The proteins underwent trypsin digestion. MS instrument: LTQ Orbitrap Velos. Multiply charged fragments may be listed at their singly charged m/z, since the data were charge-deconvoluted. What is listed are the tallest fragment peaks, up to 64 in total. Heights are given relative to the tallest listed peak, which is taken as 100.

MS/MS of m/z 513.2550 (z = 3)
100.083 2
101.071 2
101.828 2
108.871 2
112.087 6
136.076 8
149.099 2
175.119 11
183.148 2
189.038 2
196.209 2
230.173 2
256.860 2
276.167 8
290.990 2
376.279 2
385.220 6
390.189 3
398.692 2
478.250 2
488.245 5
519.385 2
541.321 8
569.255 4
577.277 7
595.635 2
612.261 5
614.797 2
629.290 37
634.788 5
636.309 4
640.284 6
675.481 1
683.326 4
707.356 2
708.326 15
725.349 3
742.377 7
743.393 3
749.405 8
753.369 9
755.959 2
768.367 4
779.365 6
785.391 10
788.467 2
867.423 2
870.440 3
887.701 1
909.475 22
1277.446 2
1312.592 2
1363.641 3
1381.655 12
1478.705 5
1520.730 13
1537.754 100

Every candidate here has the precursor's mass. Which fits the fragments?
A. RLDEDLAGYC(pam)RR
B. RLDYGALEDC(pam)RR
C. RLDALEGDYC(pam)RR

Answer: A

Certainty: 99%
Fragment annotation: 175.119 y1 | 725.349 y5 | 398.692 y6++ | 909.475 y7 | 577.277 y9++ | 634.788 y10++ | 1381.655 y11 | 385.220 b3 | 629.290 b5 | 742.377 b6 | 870.440 b8 | 1363.641 b11 | 488.245 y3-NH3 | 708.326 y5-NH3 | 779.365 y6-NH3 | 390.189 y6-NH3++ | 612.261 b5-NH3 | 1537.754 precursor | 112.087 immonium R-NH3 | 136.076 immonium Y